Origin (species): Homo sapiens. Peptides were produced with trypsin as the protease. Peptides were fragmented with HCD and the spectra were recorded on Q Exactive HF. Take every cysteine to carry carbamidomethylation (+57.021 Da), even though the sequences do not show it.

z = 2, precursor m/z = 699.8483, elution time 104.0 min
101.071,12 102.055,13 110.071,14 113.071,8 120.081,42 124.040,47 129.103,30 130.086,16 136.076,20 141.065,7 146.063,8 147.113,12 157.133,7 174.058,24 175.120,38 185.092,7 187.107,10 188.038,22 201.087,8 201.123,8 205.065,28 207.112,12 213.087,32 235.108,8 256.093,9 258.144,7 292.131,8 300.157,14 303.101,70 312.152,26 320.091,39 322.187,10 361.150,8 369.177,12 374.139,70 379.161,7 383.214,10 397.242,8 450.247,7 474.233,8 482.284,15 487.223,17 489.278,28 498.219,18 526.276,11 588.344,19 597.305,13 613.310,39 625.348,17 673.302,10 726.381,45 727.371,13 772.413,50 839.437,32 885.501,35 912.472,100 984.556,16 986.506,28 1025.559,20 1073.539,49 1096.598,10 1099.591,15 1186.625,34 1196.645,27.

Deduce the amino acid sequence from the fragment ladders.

Precursor at m/z 699.8483 and 2+, hence neutral mass 1397.682 Da.

With water plus a proton (19.018) as the starting point, the y ladder from the C-terminus reads:
y1 175.120: +156.102 = R
y2 322.187: +147.067 = F
y3 450.247: +128.060 = Q
y4 613.310: +163.063 = Y
y6 912.472: +299.162 = possibly L/I + W
y7 1025.559: +113.087 = L/I
y8 1096.598: +71.039 = A
MH+ - last y ion: 302.09 = a gap, not read here

Beginning at a proton (1.007), read the b ions from the N-terminus:
b1 174.058: +173.051 = M with the terminal +42.01
b2 303.101: +129.043 = E
b3 374.139: +71.038 = A
b4 487.223: +113.084 = L/I
b5 673.302: +186.079 = W

From b 673.302, y 613.310 and the neutral mass: 113.08 = L/I

The matching sequence is (ac)-MEAIWLYQFR, which has a calculated mass of 1397.680 Da. Telling L from I takes more than these masses.

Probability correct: 99%
Labelled peaks:
101.071,imm Q
102.055,imm E
120.081,imm F
136.076,imm Y
146.063,a1
174.058,b1
175.120,y1
303.101,b2
322.187,y2
374.139,b3
450.247,y3
487.223,b4
613.310,y4
673.302,b5
912.472,y6
1025.559,y7
1096.598,y8